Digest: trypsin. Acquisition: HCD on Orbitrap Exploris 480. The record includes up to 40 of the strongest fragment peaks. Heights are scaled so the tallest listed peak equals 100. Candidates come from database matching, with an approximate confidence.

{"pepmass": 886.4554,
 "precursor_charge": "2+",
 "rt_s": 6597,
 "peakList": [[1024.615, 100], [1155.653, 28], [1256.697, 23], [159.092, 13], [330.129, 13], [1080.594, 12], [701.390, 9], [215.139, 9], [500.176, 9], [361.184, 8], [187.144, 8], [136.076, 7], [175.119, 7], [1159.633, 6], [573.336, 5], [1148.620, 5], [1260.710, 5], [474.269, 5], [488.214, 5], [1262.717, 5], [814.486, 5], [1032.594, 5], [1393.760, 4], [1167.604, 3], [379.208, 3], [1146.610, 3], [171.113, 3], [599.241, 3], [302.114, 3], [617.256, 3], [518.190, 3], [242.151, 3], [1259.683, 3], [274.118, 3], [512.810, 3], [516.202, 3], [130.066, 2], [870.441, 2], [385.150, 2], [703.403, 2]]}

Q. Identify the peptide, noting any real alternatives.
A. VDDWTMPLLQVLGER
Confidence: high

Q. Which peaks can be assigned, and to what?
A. {"y(9)": 1024.615, "y(10)": 1155.653, "y(11)": 1256.697, "imm(W)": 159.092, "b(3)": 330.129, "y(6)": 701.390, "y(3)": 361.184, "y(1)": 175.119, "y(5)": 573.336, "y(4)": 474.269, "a(4)": 488.214, "y(7)": 814.486, "int. LG": 171.113, "b(5)-H2O": 599.241, "int. DW": 302.114, "b(5)": 617.256, "int. DDWT": 518.190, "int. LQ": 242.151, "int. DW-CO": 274.118, "y(9)++": 512.810, "b(4)": 516.202}